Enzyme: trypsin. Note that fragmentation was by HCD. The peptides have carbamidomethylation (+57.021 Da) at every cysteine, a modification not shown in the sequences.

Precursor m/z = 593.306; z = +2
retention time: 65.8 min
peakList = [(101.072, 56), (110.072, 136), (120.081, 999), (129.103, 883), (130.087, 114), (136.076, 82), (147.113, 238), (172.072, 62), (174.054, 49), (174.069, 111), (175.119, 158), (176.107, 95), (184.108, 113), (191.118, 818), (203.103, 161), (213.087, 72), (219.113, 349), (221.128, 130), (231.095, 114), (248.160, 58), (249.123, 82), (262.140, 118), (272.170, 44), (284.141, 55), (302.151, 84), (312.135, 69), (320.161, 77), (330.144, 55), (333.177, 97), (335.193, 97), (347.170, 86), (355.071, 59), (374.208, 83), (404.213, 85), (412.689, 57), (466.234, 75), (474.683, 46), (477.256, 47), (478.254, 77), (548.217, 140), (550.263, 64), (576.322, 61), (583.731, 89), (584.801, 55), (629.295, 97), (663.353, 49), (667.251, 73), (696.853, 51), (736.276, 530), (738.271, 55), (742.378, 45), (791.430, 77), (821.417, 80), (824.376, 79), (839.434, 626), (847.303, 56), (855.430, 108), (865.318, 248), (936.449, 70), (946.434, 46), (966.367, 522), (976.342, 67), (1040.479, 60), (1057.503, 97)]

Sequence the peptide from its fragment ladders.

Precursor m/z 593.306 at 2+ works out to 1184.597 Da neutral mass.

Starting from water plus a proton (19.018), the y series reads from the C-terminus:
y1 147.113: +128.095 = K
y2 248.160: +101.047 = T
y3 335.193: +87.033 = S
y4 466.234: +131.041 = M
y5 629.295: +163.061 = Y
y6 742.378: +113.083 = L/I
y7 839.434: +97.056 = P
y? 1057.503: +218.069 = tentatively A + M(+15.99), or M + S, order unknown
Between the last y ion and the whole peptide (MH+): 128.10 = K

So far the sequence reads K<218.069>PLYMSTK, with masses in place of the unread parts. I and L are not distinguished.

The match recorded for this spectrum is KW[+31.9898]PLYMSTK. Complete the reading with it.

W[+31.9898] accounts for the 218.069 gap (calc. 218.069).
The peptide's calculated mass is 1184.590 Da.

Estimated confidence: fairly confident
Peaks accounted for: 129.103: y1-H2O; 839.434: y7; 147.113: y1; 130.087: y1-NH3; 629.295: y5; 335.193: y3; 1057.503: y8; 347.170: b2; 136.076: immonium Y; 821.417: y7-H2O; 466.234: y4; 1040.479: y8-NH3; 248.160: y2; 330.144: b2-NH3; 742.378: y6